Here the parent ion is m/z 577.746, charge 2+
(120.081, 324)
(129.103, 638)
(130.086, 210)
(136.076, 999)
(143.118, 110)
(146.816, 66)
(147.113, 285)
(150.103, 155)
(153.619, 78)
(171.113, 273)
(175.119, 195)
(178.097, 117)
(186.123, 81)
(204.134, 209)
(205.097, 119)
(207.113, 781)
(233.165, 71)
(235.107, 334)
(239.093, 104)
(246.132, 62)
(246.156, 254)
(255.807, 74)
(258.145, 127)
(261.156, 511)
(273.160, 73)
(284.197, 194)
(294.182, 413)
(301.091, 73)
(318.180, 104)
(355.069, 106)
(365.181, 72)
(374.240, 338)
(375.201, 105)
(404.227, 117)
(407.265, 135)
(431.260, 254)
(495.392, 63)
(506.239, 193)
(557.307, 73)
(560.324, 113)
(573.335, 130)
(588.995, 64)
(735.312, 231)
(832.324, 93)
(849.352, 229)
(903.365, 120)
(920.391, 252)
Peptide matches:
* AYANGGDMEAR	very high, 99%
Molecular formula: C46H71N15O18S; Calculated monoisotopic mass: 1153.4822 Da; Backbone bonds with an ion: 7 of 10; Precursor neutral mass: 1153.477 Da; Residues whose order the peaks leave open: A1-Y2, G5-D7
Fragment annotation:
(120.081, 324) unassigned
(129.103, 638) unassigned
(130.086, 210) unassigned
(136.076, 999) immonium Y
(143.118, 110) unassigned
(146.816, 66) unassigned
(147.113, 285) unassigned
(150.103, 155) unassigned
(153.619, 78) unassigned
(171.113, 273) unassigned
(175.119, 195) y1
(178.097, 117) unassigned
(186.123, 81) unassigned
(204.134, 209) unassigned
(205.097, 119) unassigned
(207.113, 781) a2
(233.165, 71) unassigned
(235.107, 334) b2
(239.093, 104) unassigned
(246.132, 62) unassigned
(246.156, 254) y2
(255.807, 74) unassigned
(258.145, 127) unassigned
(261.156, 511) unassigned
(273.160, 73) unassigned
(284.197, 194) unassigned
(294.182, 413) unassigned
(301.091, 73) unassigned
(318.180, 104) unassigned
(355.069, 106) unassigned
(365.181, 72) unassigned
(374.240, 338) unassigned
(375.201, 105) y3
(404.227, 117) unassigned
(407.265, 135) unassigned
(431.260, 254) unassigned
(495.392, 63) unassigned
(506.239, 193) y4
(557.307, 73) unassigned
(560.324, 113) unassigned
(573.335, 130) unassigned
(588.995, 64) unassigned
(735.312, 231) y7
(832.324, 93) y8-NH3
(849.352, 229) y8
(903.365, 120) y9-NH3
(920.391, 252) y9

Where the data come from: Experimental condition: organism: Clostridium kluyveri-dominated enrichment culture; material: cell pellet; medium: mineral medium. Proteolytic enzyme: trypsin. Data were collected with HCD fragmentation on Q Exactive.